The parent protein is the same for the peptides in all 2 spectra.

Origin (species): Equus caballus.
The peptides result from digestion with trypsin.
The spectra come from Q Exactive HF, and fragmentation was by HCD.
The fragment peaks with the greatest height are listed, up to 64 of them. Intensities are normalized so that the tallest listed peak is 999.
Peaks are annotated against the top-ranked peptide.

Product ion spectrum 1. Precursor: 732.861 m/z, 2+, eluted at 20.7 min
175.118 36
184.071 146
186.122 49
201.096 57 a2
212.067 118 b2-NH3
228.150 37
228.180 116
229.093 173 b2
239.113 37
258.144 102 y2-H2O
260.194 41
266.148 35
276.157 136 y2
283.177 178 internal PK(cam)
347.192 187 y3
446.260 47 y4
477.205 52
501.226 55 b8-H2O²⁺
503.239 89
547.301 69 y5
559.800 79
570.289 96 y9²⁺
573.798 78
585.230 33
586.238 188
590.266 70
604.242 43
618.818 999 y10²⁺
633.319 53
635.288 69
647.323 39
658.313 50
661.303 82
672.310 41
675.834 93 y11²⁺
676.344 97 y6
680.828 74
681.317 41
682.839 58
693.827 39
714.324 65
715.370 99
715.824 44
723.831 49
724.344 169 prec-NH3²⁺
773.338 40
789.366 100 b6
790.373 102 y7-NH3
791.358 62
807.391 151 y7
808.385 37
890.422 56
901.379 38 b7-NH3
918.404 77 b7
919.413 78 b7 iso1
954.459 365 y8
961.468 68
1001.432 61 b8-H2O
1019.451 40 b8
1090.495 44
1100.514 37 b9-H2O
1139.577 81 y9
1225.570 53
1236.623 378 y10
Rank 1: NNPK(cam)FMETVAEK (prob. 90%)

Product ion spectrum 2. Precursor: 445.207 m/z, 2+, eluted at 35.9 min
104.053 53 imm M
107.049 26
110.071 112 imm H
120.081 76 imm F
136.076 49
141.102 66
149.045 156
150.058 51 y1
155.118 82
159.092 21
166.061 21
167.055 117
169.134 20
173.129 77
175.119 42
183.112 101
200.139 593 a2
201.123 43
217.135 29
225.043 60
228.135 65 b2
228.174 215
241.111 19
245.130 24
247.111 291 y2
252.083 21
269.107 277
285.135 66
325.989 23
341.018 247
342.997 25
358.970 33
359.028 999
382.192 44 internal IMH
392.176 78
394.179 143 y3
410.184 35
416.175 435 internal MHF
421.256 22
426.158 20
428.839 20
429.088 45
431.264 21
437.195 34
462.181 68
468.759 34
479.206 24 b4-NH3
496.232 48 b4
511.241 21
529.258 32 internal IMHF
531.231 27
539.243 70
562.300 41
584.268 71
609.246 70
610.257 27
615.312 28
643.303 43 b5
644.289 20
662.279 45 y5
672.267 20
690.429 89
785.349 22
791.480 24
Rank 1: NIMHFPM (prob. 95%)

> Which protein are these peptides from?
Clusterin (CLU, Q29482).

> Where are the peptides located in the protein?
NIMHFPM (228-234), NNPKFMETVAEK (426-437).

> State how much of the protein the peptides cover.
They cover 19 of 449 residues (4%).